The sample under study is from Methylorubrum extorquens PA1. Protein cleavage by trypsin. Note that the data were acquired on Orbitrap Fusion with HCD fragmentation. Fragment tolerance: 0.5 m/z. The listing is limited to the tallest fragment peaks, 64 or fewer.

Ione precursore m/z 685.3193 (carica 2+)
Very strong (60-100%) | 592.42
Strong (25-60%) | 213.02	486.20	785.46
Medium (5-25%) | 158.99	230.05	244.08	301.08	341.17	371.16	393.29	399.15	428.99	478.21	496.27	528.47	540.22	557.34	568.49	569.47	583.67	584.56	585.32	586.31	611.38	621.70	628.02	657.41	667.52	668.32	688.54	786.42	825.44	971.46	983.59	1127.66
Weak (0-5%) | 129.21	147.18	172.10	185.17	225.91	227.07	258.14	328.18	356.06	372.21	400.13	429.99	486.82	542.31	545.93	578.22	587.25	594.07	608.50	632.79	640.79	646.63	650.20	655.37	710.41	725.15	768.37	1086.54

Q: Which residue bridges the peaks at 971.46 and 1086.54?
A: Peak-to-peak difference 115.08; matches aspartate (D), residue mass 115.03.

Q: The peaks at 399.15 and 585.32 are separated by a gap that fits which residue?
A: The gap equals 186.17 and corresponds to tryptophan (W), which has a residue mass of 186.08.

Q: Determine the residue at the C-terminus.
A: K, lysine.

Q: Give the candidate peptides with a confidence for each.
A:
  ADPDWPC(cam)PQRK (99%)

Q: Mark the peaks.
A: {"592.42": "y9++", "785.46": "y6", "486.20": "y7++", "399.15": "b4", "786.42": "y6 M+1", "528.47": "y4", "585.32": "b5", "393.29": "y6++", "971.46": "y7", "371.16": "a4", "688.54": "y5", "557.34": "a5", "768.37": "y6-NH3", "147.18": "y1", "400.13": "b4 M+1", "1086.54": "y8", "129.21": "y1-H2O"}